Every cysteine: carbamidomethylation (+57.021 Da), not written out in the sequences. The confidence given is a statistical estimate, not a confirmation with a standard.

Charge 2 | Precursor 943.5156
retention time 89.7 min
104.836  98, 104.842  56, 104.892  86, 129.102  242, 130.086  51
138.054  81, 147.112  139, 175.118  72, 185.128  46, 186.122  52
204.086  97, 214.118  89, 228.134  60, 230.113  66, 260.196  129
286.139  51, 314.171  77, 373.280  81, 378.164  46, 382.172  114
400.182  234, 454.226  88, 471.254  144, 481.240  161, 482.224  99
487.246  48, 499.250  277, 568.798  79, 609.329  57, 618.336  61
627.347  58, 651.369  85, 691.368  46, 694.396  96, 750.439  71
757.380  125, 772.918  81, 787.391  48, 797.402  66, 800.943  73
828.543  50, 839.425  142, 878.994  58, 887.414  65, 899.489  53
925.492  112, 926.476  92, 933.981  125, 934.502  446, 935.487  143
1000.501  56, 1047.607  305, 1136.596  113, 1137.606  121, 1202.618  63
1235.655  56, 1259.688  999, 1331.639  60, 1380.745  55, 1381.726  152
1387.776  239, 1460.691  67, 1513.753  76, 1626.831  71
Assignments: 147.112 -> y1 +K; 260.196 -> y2 +L; 373.280 -> y3 +I; 651.369 -> y5 +YD; 750.439 -> y6 +V; 1047.607 -> y9 +PTV; 1259.688 -> y11 +PD; 1387.776 -> y12 +K; 694.396 -> y12^2; 800.943 -> y14^2 +NV; 878.994 -> y16^2 +GV; 286.139 -> b3 +EGV; 400.182 -> b4 +N; 499.250 -> b5 +V; 627.347 -> b6 +K; 839.425 -> b8 +PD; 1136.596 -> b11 +PTV; 568.798 -> b11^2; 1235.655 -> b12 +V; 618.336 -> b12^2; 1513.753 -> b14 +YD; 757.380 -> b14^2; 1626.831 -> b15 +I; 129.102 -> y1-18; 130.086 -> y1-17; 382.172 -> b4-18; 481.240 -> b5-18; 482.224 -> b5-17; 609.329 -> b6-18; 471.254 -> a5; 934.502 -> precursor-18^2; 186.122 -> int VN-28; 214.118 -> int VN; 378.164 -> int VYD; 1137.606 -> b11 13C
Top candidate: EGVNVKPDPTVVYDILK
P(correct): 99%
Modifications: none
Formula: C86H140N20O27
Error: -1.6 ppm
Cleavages seen: 11 of 16

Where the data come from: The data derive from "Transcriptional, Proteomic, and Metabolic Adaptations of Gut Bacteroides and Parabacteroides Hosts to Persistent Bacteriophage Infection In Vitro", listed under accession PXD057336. The protease used was trypsin. Which instrument and fragmentation? Orbitrap Exploris 480 and HCD.